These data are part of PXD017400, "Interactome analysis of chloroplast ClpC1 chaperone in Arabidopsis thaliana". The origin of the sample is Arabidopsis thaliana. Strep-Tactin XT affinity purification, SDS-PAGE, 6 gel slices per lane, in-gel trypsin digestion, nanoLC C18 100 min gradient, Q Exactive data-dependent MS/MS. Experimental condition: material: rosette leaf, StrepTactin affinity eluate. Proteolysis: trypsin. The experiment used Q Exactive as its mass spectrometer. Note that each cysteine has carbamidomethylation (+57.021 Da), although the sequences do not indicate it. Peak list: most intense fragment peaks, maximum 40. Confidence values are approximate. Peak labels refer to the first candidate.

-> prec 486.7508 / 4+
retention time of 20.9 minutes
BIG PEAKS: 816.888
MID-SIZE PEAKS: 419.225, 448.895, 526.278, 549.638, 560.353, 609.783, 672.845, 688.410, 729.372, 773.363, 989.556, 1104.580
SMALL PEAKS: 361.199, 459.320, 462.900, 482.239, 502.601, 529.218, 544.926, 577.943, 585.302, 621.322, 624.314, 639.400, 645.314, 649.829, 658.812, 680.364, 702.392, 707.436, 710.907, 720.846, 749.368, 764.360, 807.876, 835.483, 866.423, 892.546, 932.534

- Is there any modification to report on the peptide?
  No.

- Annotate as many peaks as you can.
  560.353 y5
688.410 y7 +GA
835.483 y8 +F
932.534 y9 +P
989.556 y10 +G
1104.580 y11 +D
621.322 y12 2+ +H
649.829 y13 2+ +G
773.363 y15 2+ +SC
816.888 y16 2+ +S
544.926 y16 3+
866.423 y17 2+ +V
577.943 y17 3+
720.846 y14-H2O 2+
764.360 y15-H2O 2+
807.876 y16-H2O 2+
482.239 precursor-H2O 4+

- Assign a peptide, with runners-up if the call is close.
  IVVSSCGHDGPFGATGVKR
P(correct): 99%
Other possibilities: n/a

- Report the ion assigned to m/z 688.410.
  Peak m/z 688.410 -> y7: the last 7 residues (GATGVKR), charge 1+.

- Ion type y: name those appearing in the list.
  y5, y7, y8, y9, y10, y11, y12, y13, y15, y16 and y17.

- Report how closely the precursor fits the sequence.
  Since the calculated m/z is 486.7494, the error works out to +3.0 ppm.

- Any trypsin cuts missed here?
  1 (after K18).